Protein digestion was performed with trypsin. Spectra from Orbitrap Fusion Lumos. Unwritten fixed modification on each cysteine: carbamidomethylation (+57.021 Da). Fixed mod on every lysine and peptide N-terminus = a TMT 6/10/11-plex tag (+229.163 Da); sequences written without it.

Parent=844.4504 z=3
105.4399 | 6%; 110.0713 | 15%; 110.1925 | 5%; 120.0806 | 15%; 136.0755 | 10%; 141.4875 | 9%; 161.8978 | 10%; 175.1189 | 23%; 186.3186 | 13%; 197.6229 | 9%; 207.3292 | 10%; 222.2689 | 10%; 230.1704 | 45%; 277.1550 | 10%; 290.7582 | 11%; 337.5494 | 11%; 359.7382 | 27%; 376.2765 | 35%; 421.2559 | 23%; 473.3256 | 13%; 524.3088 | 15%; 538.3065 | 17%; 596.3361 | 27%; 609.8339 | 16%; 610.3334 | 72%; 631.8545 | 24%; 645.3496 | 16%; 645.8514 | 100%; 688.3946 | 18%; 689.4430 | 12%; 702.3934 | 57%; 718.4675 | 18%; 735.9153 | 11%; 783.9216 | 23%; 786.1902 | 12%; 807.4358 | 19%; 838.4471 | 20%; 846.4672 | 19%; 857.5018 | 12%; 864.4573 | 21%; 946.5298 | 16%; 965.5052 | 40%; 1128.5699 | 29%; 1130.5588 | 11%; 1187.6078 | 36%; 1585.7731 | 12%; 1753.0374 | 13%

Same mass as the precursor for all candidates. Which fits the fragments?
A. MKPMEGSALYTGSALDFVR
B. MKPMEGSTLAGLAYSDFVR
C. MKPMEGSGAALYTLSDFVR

MKPMEGSALYTGSALDFVR, labeled A.

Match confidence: secure
Peak identities: 645.8514 [b8++], 610.3334 [b7++], 702.3934 [b9++], 230.1704 [whole tag], 965.5052 [y9], 1128.5699 [y10], 359.7382 [b2++], 783.9216 [b10++], 175.1189 [y1], 421.2559 [y3], 864.4573 [y8], 838.4471 [parent-H2O+++], 807.4358 [y7], 718.4675 [b2], 538.3065 [b5++], 120.0806 [imm F], 1585.7731 [y15], 136.0755 [imm Y], 277.1550 [int(LY)]